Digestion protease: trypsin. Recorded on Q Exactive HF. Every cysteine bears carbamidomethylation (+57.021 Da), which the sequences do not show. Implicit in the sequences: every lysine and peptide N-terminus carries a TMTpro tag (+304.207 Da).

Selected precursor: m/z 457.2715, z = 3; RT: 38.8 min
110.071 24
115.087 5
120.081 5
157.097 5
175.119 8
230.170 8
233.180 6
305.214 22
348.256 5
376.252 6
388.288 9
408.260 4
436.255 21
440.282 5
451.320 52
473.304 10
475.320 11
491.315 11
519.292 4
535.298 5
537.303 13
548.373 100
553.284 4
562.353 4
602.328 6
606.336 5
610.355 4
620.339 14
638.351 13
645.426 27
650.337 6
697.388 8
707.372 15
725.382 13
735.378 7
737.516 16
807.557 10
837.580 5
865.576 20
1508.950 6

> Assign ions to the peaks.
{"451.320": "y1", "548.373": "y2", "645.426": "y3", "436.255": "b1", "537.303": "b2", "638.351": "b3", "725.382": "b4", "519.292": "b2-H2O", "620.339": "b3-H2O", "707.372": "b4-H2O", "408.260": "a1", "610.355": "a3", "697.388": "a4", "305.214": "tag ion"}

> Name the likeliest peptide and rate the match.
- MTTSPPK: 99%